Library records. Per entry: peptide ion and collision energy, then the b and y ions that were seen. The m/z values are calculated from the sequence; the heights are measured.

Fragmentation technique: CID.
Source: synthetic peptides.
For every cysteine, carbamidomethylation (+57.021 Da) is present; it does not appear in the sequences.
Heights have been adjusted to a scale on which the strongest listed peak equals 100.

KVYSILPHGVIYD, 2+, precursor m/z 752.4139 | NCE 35
[228.1707, 2] b2+ | [297.1081, 10] y2+ | [391.2340, 5] b3+ | [410.1922, 6] y3+ | [469.7766, 4] b8++ | [478.2660, 3] b4+ | [498.2873, 19] b9++ | [547.8215, 55] b10++ |
[566.2820, 4] y5+ | [591.3501, 31] b5+ | [604.3635, 91] b11++ | [638.8323, 2] y11++ | [685.8952, 57] b12++ | [688.3665, 4] y12++ | [703.3409, 10] y6+ | [704.4341, 79] b6+ |
[800.3937, 100] y7+ | [801.4869, 32] b7+ | [913.4778, 42] y8+ | [938.5458, 21] b8+ | [995.5673, 6] b9+ | [1026.5619, 6] y9+ | [1094.6357, 34] b10+ | [1113.5939, 14] y10+ |
[1207.7197, 16] b11+ | [1276.6572, 26] y11+ | [1375.7256, 13] y12+

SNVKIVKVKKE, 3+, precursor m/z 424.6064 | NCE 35
[148.0604, 14] y1+ | [202.0822, 34] b2+ | [202.6288, 4] y3++ | [252.1630, 15] y4++ | [276.1554, 20] y2+ | [301.1506, 9] b3+ | [316.2105, 15] y5++ | [321.2027, 2] b6++ |
[365.7447, 15] y6++ | [385.2502, 5] b7++ | [404.2504, 46] y3+ | [429.2456, 5] b4+ | [434.7844, 7] b8++ | [486.3342, 62] y8++ | [498.8318, 21] b9++ | [503.3188, 100] y4+ |
[535.8684, 93] y9++ | [542.3297, 21] b5+ | [562.8793, 81] b10++ | [592.8899, 26] y10++ | [631.4138, 22] y5+ | [641.3981, 13] b6+ | [730.4822, 8] y6+ | [769.4930, 3] b7+ |
[843.5662, 10] y7+ | [868.5615, 4] b8+ | [996.6564, 1] b9+

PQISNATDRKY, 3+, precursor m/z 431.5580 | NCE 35
[182.0812, 8] y1+ | [226.1186, 31] b2+ | [233.6423, 28] y3++ | [291.1557, 2] y4++ | [310.1761, 2] y2+ | [339.2027, 10] b3+ | [341.6796, 12] y5++ | [377.1981, 22] y6++ |
[426.2347, 28] b4+ | [434.2196, 1] y7++ | [466.2773, 9] y3+ | [477.7356, 34] y8++ | [492.2489, 3] b9++ | [534.2776, 100] y9++ | [540.2776, 13] b5+ | [556.2964, 25] b10++ |
[581.3042, 24] y4+ | [598.3069, 57] y10++ | [611.3148, 6] b6+ | [682.3519, 20] y5+ | [753.3890, 4] y6+ | [827.3893, 6] b8+ | [867.4319, 2] y7+ | [954.4639, 2] y8+

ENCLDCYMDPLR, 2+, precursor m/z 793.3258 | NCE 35
[244.0928, 2] b2+ | [288.2030, 2] y2+ | [385.2558, 100] y3+ | [404.1234, 7] b3+ | [500.2827, 91] y4+ | [517.2075, 7] b4+ | [535.2257, 1] y8++ | [591.7678, 3] y9++ |
[631.3232, 42] y5+ | [632.2344, 25] b5+ | [671.7831, 32] y10++ | [728.8045, 6] y11++ | [954.4172, 44] y7+ | [955.3284, 30] b7+ | [1069.4441, 74] y8+ | [1086.3689, 15] b8+ |
[1182.5282, 16] y9+ | [1201.3959, 26] b9+ | [1342.5588, 9] y10+ | [1411.5327, 4] b11+

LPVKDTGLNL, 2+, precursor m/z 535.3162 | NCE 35
[211.1441, 9] b2+ | [246.1448, 13] y2+ | [310.2125, 7] b3+ | [359.2289, 2] y3+ | [380.7136, 3] y7++ | [412.7475, 4] b8++ | [416.2504, 3] y4+ | [430.2478, 4] y8++ |
[438.3075, 6] b4+ | [469.7689, 69] b9++ | [478.7742, 100] y9++ | [517.2980, 16] y5+ | [553.3344, 5] b5+ | [632.3250, 2] y6+ | [654.3821, 5] b6+ | [711.4036, 5] b7+ |
[760.4199, 12] y7+ | [824.4876, 38] b8+ | [859.4883, 17] y8+ | [938.5306, 6] b9+ | [956.5411, 6] y9+

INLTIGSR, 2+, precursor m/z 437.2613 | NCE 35
[175.1190, 4] y1+ | [228.1343, 58] b2+ | [262.1510, 5] y2+ | [319.1725, 48] y3+ | [323.6978, 4] y6++ | [341.2183, 30] b3+ | [380.7192, 3] y7++ | [432.2565, 20] y4+ |
[442.2660, 7] b4+ | [533.3042, 81] y5+ | [555.3501, 11] b5+ | [612.3715, 1] b6+ | [646.3882, 100] y6+ | [760.4312, 16] y7+

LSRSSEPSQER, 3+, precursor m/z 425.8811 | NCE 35
[175.1190, 2] y1+ | [304.1616, 5] y2+ | [308.6561, 100] y5++ | [330.6692, 24] b6++ | [379.1956, 9] b7++ | [416.6934, 2] y7++ | [432.2201, 5] y3+ | [444.2565, 1] b4+ |
[486.7409, 2] b9++ | [519.2521, 9] y4+ | [531.2885, 2] b5+ | [538.2599, 4] y9++ | [551.2622, 2] b10++ | [581.7760, 9] y10++ | [616.3049, 32] y5+ | [660.3311, 46] b6+

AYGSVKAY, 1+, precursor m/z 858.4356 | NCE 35
[292.1292, 2] b3+ | [379.1612, 3] b4+ | [381.2133, 19] y3+ | [478.2296, 17] b5+ | [480.2816, 4] y4+ | [567.3137, 2] y5+ | [606.3246, 16] b6+ | [624.3351, 9] y6+ |
[677.3617, 100] b7+ | [787.3985, 1] y7+

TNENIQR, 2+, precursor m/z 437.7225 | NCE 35
[175.1190, 54] y1+ | [216.0979, 41] b2+ | [303.1775, 49] y2+ | [330.1772, 10] y5++ | [345.1405, 15] b3+ | [387.1987, 12] y6++ | [416.2616, 49] y3+ | [459.1834, 5] b4+ |
[530.3045, 41] y4+ | [572.2675, 15] b5+ | [659.3471, 100] y5+ | [700.3260, 24] b6+ | [773.3900, 5] y6+

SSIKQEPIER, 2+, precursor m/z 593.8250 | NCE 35
[175.0713, 3] b2+ | [288.1554, 2] b3+ | [304.1616, 2] y2+ | [386.2034, 2] y6++ | [416.2504, 4] b4+ | [417.2456, 2] y3+ | [442.2478, 4] b8++ | [450.2509, 35] y7++ |
[506.7929, 25] y8++ | [514.2984, 44] y4+ | [544.3090, 18] b5+ | [550.3090, 8] y9++ | [643.3409, 42] y5+ | [673.3515, 16] b6+ | [770.4043, 2] b7+ | [771.3995, 100] y6+ |
[883.4883, 3] b8+ | [899.4945, 18] y7+ | [1012.5309, 9] b9+

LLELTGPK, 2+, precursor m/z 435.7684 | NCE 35
[227.1754, 32] b2+ | [301.1870, 4] y3+ | [356.2180, 7] b3+ | [379.2263, 1] y7++ | [402.2347, 4] y4+ | [469.3021, 2] b4+ | [515.3188, 13] y5+ | [570.3497, 2] b5+ |
[627.3712, 1] b6+ | [644.3614, 100] y6+ | [757.4454, 7] y7+